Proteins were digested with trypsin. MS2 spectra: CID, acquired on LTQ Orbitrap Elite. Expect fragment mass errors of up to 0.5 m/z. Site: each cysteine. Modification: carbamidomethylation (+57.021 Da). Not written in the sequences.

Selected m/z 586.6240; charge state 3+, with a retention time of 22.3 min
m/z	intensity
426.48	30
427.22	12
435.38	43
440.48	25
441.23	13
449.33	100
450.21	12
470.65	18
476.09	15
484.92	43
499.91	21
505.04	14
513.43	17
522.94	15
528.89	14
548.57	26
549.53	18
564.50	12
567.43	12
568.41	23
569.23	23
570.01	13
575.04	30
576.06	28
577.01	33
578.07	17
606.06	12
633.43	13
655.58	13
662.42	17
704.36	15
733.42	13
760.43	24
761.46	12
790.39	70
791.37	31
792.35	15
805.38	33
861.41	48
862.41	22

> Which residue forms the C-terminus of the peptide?
Arginine [R].

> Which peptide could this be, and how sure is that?
  QRGTK[Acetyl]FHAGANVGCGR 0.98

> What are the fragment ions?
449.33 is y4, 662.42 is y6, 733.42 is y7, 790.39 is y8, 861.41 is y9, 499.91 is y10++, 760.43 is b6, 484.92 is b8++, 513.43 is b9++, 606.06 is b11++, 655.58 is b12++, 450.21 is y4 iso1, 761.46 is b6 iso1, 791.37 is y8 iso1, 862.41 is y9 iso1

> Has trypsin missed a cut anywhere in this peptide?
1, namely after R2.

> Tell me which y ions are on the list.
y4, y6, y7, y8, y9 and y10.

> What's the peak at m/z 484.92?
Ion b8++ is the peak at m/z 484.92: the first 8 residues (QRGTKFHA), charge 2+.